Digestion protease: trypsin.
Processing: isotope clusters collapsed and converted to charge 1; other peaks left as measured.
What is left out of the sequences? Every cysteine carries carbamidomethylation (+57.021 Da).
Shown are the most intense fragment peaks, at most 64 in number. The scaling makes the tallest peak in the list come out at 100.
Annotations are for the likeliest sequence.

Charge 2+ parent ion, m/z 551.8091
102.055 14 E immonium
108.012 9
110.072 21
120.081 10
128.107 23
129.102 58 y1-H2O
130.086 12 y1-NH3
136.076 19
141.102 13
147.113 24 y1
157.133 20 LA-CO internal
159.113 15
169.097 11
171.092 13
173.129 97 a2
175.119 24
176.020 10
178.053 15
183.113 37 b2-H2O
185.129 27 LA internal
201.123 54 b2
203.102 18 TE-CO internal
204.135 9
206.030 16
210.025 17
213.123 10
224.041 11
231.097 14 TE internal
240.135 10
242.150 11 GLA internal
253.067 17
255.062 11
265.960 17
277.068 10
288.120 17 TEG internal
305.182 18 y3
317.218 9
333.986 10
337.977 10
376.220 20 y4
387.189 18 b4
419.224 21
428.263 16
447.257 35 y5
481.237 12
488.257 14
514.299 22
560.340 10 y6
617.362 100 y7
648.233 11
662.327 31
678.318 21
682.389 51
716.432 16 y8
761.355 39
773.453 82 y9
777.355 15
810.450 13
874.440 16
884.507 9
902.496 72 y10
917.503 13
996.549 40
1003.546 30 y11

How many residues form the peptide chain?
Its length is 12 residues.

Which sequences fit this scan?
  VTEGVGLAASAK: very high, 99%

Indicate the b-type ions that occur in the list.
b2 and b4.

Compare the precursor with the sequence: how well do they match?
Compared with the calculated m/z (551.8088), the error amounts to +0.6 ppm.

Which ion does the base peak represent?
The signal at m/z 617.362 corresponds to y7, namely the last 7 residues (GLAASAK), charge 1+.

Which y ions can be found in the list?
y1, y3, y4, y5, y6, y7, y8, y9, y10 and y11.